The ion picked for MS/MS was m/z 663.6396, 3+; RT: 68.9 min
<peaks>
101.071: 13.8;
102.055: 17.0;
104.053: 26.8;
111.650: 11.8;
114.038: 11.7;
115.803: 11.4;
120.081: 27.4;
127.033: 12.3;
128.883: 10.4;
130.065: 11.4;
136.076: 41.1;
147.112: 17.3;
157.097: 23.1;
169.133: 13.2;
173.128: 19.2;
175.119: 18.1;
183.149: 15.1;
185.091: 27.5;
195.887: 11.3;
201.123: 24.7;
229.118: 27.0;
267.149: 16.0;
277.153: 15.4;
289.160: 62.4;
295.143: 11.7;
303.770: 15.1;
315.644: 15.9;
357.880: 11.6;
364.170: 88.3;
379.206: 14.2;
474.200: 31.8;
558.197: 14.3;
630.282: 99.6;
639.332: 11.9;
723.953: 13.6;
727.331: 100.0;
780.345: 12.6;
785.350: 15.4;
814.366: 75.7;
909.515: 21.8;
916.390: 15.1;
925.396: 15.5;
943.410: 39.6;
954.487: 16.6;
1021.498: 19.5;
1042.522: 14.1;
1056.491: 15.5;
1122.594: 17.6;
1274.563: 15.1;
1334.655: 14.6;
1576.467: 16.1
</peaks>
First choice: IDMNLQSMLESPPEDNR
Reliability: secure
Could also be: none in contention
Modified residues: none; Formula: C81H133N23O31S2; Calculated monoisotopic mass: 1987.8979 Da; Precursor error: -0.5 ppm; Cleavages seen: 10 of 16; Source protein: Vinculin (LOC116293823, A0A6P8HPZ5); Observed mass: 1987.897 Da; Residues the ladder does not order: I1-D2, M3-N4, L5-Q6, S7-M8, P13-D15
Annotated peaks:
<peaks>
101.071: 13.8 = Imm-Q;
102.055: 17.0 = Imm-E;
104.053: 26.8 = Imm-M;
111.650: 11.8 = unassigned;
114.038: 11.7 = unassigned;
115.803: 11.4 = unassigned;
120.081: 27.4 = unassigned;
127.033: 12.3 = unassigned;
128.883: 10.4 = unassigned;
130.065: 11.4 = unassigned;
136.076: 41.1 = unassigned;
147.112: 17.3 = unassigned;
157.097: 23.1 = int(SP-CO);
169.133: 13.2 = unassigned;
173.128: 19.2 = unassigned;
175.119: 18.1 = y1;
183.149: 15.1 = unassigned;
185.091: 27.5 = int(SP);
195.887: 11.3 = unassigned;
201.123: 24.7 = a2;
229.118: 27.0 = b2;
267.149: 16.0 = unassigned;
277.153: 15.4 = unassigned;
289.160: 62.4 = y2;
295.143: 11.7 = unassigned;
303.770: 15.1 = unassigned;
315.644: 15.9 = y5 2+;
357.880: 11.6 = unassigned;
364.170: 88.3 = y6 2+;
379.206: 14.2 = unassigned;
474.200: 31.8 = b4;
558.197: 14.3 = unassigned;
630.282: 99.6 = y5;
639.332: 11.9 = unassigned;
723.953: 13.6 = unassigned;
727.331: 100.0 = y6;
780.345: 12.6 = unassigned;
785.350: 15.4 = b7-NH3;
814.366: 75.7 = y7;
909.515: 21.8 = unassigned;
916.390: 15.1 = b8-NH3;
925.396: 15.5 = y8-H2O;
943.410: 39.6 = y8;
954.487: 16.6 = unassigned;
1021.498: 19.5 = unassigned;
1042.522: 14.1 = unassigned;
1056.491: 15.5 = y9;
1122.594: 17.6 = unassigned;
1274.563: 15.1 = y11;
1334.655: 14.6 = unassigned;
1576.467: 16.1 = unassigned
</peaks>

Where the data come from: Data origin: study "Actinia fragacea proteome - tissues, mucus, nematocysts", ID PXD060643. Sampled organism(s): Actinia fragacea. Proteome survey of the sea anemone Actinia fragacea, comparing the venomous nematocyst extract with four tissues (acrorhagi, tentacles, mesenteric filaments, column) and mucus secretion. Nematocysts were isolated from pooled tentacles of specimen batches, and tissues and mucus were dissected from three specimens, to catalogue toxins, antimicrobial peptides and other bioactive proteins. Experimental condition: material: nematocysts; extract: SDT buffer protein extract, trypsin digest. Proteolytic enzyme: trypsin. Acquisition was done on Q Exactive HF.